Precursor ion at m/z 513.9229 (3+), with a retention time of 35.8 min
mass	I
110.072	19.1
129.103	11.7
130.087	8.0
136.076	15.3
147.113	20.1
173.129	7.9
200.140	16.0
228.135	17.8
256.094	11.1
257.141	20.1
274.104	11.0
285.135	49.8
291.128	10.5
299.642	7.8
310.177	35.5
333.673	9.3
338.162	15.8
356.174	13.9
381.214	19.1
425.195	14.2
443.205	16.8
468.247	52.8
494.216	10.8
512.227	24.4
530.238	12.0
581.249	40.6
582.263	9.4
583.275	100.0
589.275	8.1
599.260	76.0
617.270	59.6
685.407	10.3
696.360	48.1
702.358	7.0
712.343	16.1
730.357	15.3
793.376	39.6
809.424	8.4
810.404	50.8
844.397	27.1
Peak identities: Imm-H = 110.072, y1-H2O = 129.103, y1-NH3 = 130.087, Imm-Y = 136.076, y1 = 147.113, internal LN-CO = 200.140, internal LN = 228.135, internal N(+0.98)SA-H2O = 256.094, a2 = 257.141, internal N(+0.98)SA = 274.104, b2 = 285.135, y2 = 310.177, b3-H2O = 338.162, b3 = 356.174, y3 = 381.214, b4-H2O = 425.195, b4 = 443.205, y4 = 468.247, b5-H2O = 512.227, b5 = 530.238, y5 = 583.275, a6 = 589.275, b6-H2O = 599.260, b6 = 617.270, y6 = 696.360, a7 = 702.358, b7-H2O = 712.343, b7 = 730.357, y7-NH3 = 793.376, y7 = 810.404, b8 = 844.397
ID: HFASSSLNLN(+0.98)SAYK
Probability correct: 0.99
Runners-up: none
Theoretical neutral mass: 1538.7365 Da | Mass error: +6.7 ppm | Protein match: Nocturnin (NOCT, Q9UK39) | Species: Homo sapiens | Order not fixed by the main ion series: H1-F2

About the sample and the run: The sample material stems from Homo sapiens. Protease for the digest: trypsin. These are HCD spectra.